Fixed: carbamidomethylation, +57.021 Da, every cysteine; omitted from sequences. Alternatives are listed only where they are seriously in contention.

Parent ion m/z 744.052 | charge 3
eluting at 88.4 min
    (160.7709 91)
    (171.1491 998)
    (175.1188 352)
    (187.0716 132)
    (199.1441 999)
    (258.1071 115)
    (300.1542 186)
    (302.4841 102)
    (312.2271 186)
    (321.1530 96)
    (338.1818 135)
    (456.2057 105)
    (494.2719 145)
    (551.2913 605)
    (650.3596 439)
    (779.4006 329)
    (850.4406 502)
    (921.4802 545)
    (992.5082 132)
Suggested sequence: VVIADVDPTAGEAAAAEVGGVYR [99%]
Modifications: none
Chemical formula: C97H156N26O34
Calculated mass: 2229.1277 Da
Bond coverage: 11 of 22
Precursor neutral mass: 2229.134 Da
Peaks accounted for: y1 175.1188, y2 338.1818, y4 494.2719, y5 551.2913, y6 650.3596, y7 779.4006, y8 850.4406, y9 921.4802, y10 992.5082, b2 199.1441, b3 312.2271, y2-17 321.1530, a2 171.1491, int(AD) 187.0716, int(AGE) 258.1071, int(IAD) 300.1542, int(PTAGE) 456.2057

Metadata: The sample derives from Microbacterium sp. LEw-1055. Conditions of this sample: strain: Viu22. The proteins underwent trypsin digestion. Spectra were acquired on Q Exactive HF.